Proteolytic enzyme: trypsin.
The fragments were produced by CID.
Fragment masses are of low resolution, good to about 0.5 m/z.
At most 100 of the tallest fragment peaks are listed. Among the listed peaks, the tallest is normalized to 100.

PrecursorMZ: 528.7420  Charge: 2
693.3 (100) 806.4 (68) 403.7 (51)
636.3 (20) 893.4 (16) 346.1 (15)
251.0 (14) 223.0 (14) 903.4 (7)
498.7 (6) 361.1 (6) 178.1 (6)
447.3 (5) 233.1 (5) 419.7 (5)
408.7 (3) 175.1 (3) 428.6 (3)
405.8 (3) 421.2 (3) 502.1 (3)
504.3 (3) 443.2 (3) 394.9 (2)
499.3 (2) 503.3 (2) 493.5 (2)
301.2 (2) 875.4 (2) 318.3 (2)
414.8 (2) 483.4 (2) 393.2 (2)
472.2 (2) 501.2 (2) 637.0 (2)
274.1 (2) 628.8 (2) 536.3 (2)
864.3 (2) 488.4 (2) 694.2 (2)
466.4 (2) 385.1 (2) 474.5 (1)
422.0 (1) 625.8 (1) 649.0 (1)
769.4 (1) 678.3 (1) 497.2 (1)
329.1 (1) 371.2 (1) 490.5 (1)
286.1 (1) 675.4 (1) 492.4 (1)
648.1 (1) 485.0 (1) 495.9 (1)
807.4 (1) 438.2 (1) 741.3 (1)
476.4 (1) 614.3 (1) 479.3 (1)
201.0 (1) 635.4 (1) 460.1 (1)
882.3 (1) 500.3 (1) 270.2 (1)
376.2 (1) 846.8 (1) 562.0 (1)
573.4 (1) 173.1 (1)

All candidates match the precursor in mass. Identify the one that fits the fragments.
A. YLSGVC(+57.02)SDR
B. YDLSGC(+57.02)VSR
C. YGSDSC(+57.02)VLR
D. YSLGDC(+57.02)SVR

Answer: D (YSLGDC(+57.02)SVR). Ion matches (b and y): 8 for A, 7 for B, 6 for C and 14 for D.

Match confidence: 0.99
Ions assigned:
y1 175.1
a2 223.0
b2-18 233.1
b2 251.0
b3-18 346.1
y3 361.1
y7(2+) 403.7
b4 421.2
y8(2+) 447.3
y5 636.3
y6 693.3
y6 iso1 694.2
y7 806.4
y7 iso1 807.4
y8-18 875.4
y8 893.4